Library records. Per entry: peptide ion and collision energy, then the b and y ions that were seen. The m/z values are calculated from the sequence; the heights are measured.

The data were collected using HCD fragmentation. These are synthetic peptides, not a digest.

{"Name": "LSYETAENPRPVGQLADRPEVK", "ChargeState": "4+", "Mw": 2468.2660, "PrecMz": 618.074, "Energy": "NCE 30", "peaks": [[147.113, 15, "y1"], [201.123, 43, "b2"], [246.181, 30, "y2"], [314.692, 8, "y5²⁺"], [364.187, 4, "b3"], [407.725, 2, "y7²⁺"], [464.267, 4, "y8²⁺"], [472.277, 3, "y4"], [493.229, 4, "b4"], [521.298, 5, "y14³⁺"], [528.296, 2, "y9²⁺"], [556.807, 2, "y10²⁺"], [559.313, 9, "y15³⁺"], [602.327, 12, "y16³⁺"], [626.006, 32, "y17³⁺"], [628.378, 6, "y5"], [654.867, 4, "y12²⁺"], [659.689, 100, "y18³⁺"], [702.703, 56, "y19³⁺"], [743.405, 5, "y6"], [757.057, 57, "y20³⁺"], [781.444, 36, "y14²⁺"], [786.068, 36, "y21³⁺"], [814.442, 10, "y7"], [838.466, 27, "y15²⁺"], [902.987, 33, "y16²⁺"], [927.526, 3, "y8"], [938.505, 27, "y17²⁺"], [989.029, 51, "y18²⁺"], [1053.551, 21, "y19²⁺"], [1112.606, 2, "y10"], [1308.727, 2, "y12"]]}

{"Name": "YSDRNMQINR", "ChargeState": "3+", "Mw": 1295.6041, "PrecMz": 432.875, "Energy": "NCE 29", "peaks": [[175.119, 17, "y1"], [289.162, 9, "y2"], [402.246, 16, "y3"], [466.248, 13, "y7²⁺"], [523.762, 25, "y8²⁺"], [530.305, 7, "y4"], [567.278, 100, "y9²⁺"], [636.274, 5, "b5"], [775.388, 3, "y6"]]}

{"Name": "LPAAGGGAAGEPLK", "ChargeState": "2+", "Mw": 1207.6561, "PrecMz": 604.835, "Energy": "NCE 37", "peaks": [[147.113, 25, "y1"], [211.144, 49, "b2"], [260.197, 10, "y2"], [282.181, 22, "b3"], [353.218, 7, "b4"], [357.250, 100, "y3"], [410.240, 1, "b5"], [428.730, 1, "y10²⁺"], [467.261, 1, "b6"], [486.292, 5, "y4"], [499.767, 1, "y12²⁺"], [524.283, 2, "b7"], [543.314, 19, "y5"], [548.293, 33, "y13²⁺"], [595.320, 3, "b8"], [614.351, 16, "y6"], [666.357, 3, "b9"], [685.388, 7, "y7"], [723.378, 3, "b10"], [742.409, 12, "y8"], [799.431, 19, "y9"], [852.421, 7, "b11"], [856.452, 59, "y10"], [927.489, 65, "y11"], [949.474, 2, "b12"], [998.527, 54, "y12"], [1095.579, 7, "y13"]]}

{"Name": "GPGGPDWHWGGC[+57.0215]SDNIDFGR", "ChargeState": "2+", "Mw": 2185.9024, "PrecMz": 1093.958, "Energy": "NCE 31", "peaks": [[155.081, 5, "b2"], [175.119, 11, "y1"], [232.140, 6, "y2"], [379.209, 100, "y3"], [481.204, 9, "b6"], [494.236, 9, "y4"], [721.363, 38, "y6"], [760.820, 20, "y13²⁺"], [804.342, 51, "b8"], [959.900, 20, "y16²⁺"], [988.411, 33, "y17²⁺"], [990.422, 29, "b9"], [1016.921, 25, "y18²⁺"], [1047.443, 7, "b10"], [1065.448, 10, "y19²⁺"], [1140.474, 9, "y10"], [1197.495, 79, "y11"], [1383.575, 77, "y12"], [1466.554, 10, "b14"], [1520.634, 23, "y13"]]}

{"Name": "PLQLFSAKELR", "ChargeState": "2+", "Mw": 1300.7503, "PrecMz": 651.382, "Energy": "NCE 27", "peaks": [[175.119, 11, "y1"], [211.144, 39, "b2"], [288.203, 54, "y2"], [339.203, 91, "b3"], [417.246, 11, "y3"], [452.287, 35, "b4"], [482.285, 5, "y8²⁺"], [545.341, 15, "y4"], [546.314, 84, "y9²⁺"], [599.355, 19, "b5"], [602.856, 46, "y10²⁺"], [616.378, 17, "y5"], [686.387, 7, "b6"], [703.410, 67, "y6"], [757.424, 2, "b7"], [850.478, 100, "y7"], [885.519, 4, "b8"], [963.562, 77, "y8"], [1014.562, 28, "b9"], [1091.621, 57, "y9"], [1127.646, 5, "b10"], [1204.705, 6, "y10"]]}

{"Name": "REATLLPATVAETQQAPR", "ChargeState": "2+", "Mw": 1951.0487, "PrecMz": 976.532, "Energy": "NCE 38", "peaks": [[175.119, 21, "y1"], [272.172, 31, "y2"], [286.151, 13, "b2"], [343.209, 11, "y3"], [357.188, 5, "b3"], [458.236, 9, "b4"], [471.267, 3, "y4"], [477.274, 4, "b9²⁺"], [571.320, 16, "b5"], [684.404, 50, "b6"], [700.374, 42, "y6"], [852.494, 4, "b8"], [900.453, 15, "y8"], [953.541, 13, "b9"], [999.522, 9, "y9"], [1052.610, 15, "b10"], [1100.569, 4, "y10"], [1123.647, 12, "b11"], [1171.607, 5, "y11"], [1252.690, 20, "b12"], [1268.659, 100, "y12"], [1353.737, 3, "b13"], [1381.743, 15, "y13"], [1481.796, 5, "b14"], [1609.854, 4, "b15"]]}

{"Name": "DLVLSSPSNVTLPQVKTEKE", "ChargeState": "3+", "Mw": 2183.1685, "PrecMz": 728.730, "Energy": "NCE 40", "peaks": [[148.060, 6, "y1"], [229.118, 100, "b2"], [276.155, 13, "y2"], [328.187, 32, "b3"], [405.198, 4, "y3"], [441.271, 2, "b4"], [479.764, 5, "y8²⁺"], [506.246, 7, "y4"], [634.341, 19, "y5"], [733.409, 9, "y6"], [785.428, 4, "y14²⁺"], [861.468, 2, "y7"], [958.520, 42, "y8"], [1071.604, 7, "y9"], [1172.652, 10, "y10"], [1271.721, 2, "y11"]]}

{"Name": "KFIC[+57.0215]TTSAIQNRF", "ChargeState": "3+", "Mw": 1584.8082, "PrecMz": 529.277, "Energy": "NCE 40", "peaks": [[166.086, 11, "y1"], [275.146, 1, "b4²⁺"], [276.171, 4, "b2"], [322.187, 7, "y2"], [339.190, 3, "y5²⁺"], [389.255, 16, "b3"], [418.225, 3, "y7²⁺"], [436.230, 33, "y3"], [549.285, 10, "b4"], [564.289, 100, "y4"], [650.333, 6, "b5"], [677.373, 36, "y5"], [748.410, 18, "y6"], [751.381, 2, "b6"], [835.442, 24, "y7"], [838.413, 4, "b7"], [909.450, 8, "b8"], [936.490, 2, "y8"], [1037.537, 1, "y9"]]}

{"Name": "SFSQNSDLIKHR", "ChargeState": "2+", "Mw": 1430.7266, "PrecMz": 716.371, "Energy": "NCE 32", "peaks": [[175.119, 75, "y1"], [235.108, 64, "b2"], [312.178, 76, "y2"], [322.140, 9, "b3"], [440.273, 90, "y3"], [491.775, 10, "y8²⁺"], [553.357, 43, "y4"], [555.804, 12, "y9²⁺"], [599.320, 93, "y10²⁺"], [666.441, 51, "y5"], [672.855, 16, "y11²⁺"], [781.468, 38, "y6"], [868.500, 76, "y7"], [982.543, 100, "y8"], [992.468, 8, "b9"], [1110.601, 28, "y9"], [1197.633, 63, "y10"]]}

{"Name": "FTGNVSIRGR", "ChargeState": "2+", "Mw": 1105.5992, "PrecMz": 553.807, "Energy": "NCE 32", "peaks": [[175.119, 31, "y1"], [232.140, 26, "y2"], [249.123, 45, "b2"], [294.682, 10, "y5²⁺"], [344.217, 9, "y6²⁺"], [388.242, 10, "y3"], [401.238, 8, "y7²⁺"], [420.188, 22, "b4"], [429.749, 56, "y8²⁺"], [480.273, 100, "y9²⁺"], [501.326, 6, "y4"], [519.256, 14, "b5"], [588.358, 36, "y5"], [687.426, 15, "y6"], [801.469, 10, "y7"], [858.490, 47, "y8"], [875.473, 16, "b8"], [932.495, 13, "b9"], [959.538, 15, "y9"]]}